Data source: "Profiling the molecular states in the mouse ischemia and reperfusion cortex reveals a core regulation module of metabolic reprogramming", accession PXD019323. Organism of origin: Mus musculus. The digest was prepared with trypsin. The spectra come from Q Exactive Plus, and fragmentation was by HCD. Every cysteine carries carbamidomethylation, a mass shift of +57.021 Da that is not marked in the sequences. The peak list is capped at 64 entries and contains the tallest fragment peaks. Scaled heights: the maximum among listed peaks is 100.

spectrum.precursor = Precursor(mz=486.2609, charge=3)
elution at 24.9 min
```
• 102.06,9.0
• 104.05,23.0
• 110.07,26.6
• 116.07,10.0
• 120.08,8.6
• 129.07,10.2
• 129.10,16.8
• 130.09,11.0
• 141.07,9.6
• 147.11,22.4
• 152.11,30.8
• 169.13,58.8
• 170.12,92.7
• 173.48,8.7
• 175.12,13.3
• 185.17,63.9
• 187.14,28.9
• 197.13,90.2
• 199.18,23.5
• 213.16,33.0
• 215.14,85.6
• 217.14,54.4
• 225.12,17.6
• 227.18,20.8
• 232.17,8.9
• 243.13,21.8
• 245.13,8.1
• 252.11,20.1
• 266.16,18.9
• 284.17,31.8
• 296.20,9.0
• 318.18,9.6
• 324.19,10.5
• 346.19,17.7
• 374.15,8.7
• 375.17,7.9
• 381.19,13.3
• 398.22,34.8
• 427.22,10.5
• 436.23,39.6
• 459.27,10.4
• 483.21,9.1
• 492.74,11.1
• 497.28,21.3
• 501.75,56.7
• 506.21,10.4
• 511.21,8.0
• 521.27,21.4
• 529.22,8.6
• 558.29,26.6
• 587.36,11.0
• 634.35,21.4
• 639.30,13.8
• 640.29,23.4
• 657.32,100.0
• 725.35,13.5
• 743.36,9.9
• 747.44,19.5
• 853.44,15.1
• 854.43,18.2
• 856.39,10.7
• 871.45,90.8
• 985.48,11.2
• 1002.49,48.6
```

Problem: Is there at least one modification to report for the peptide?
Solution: Yes. Mods: hydroxyisobutyrylation on K6.

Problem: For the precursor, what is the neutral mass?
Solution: Using (m/z − 1.00728) × 3, the mass is 1455.761 Da.

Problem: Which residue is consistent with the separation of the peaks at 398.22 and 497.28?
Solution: Between the peaks lies a gap of 99.06, matching valine (V), for which the residue mass is 99.07.

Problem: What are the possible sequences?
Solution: ELVLMK(hib)CVNHK
Confidence: 90%

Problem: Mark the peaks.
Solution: y1 at 147.11, y2 at 284.17, y3 at 398.22, y4 at 497.28, y5 at 657.32, y6 at 871.45, y6++ at 436.23, y7 at 1002.49, y7++ at 501.75, y8++ at 558.29, b2 at 243.13, y1-H2O at 129.10, y1-NH3 at 130.09, y2-H2O at 266.16, y3-NH3 at 381.19, y5-NH3 at 640.29, y6-NH3 at 854.43, b2-H2O at 225.12, b3-H2O at 324.19, a1 at 102.06, a2 at 215.14, internal-LV-CO at 185.17, internal-LV at 213.16, internal-LM-CO at 217.14, internal-LM at 245.13, internal-NH at 252.11, internal-CVN at 374.15, internal-K(hib)C at 375.17, internal-LMK(hib) at 459.27, internal-MK(hib)C at 506.21, internal-CVNH at 511.21, immonium M at 104.05, immonium H at 110.07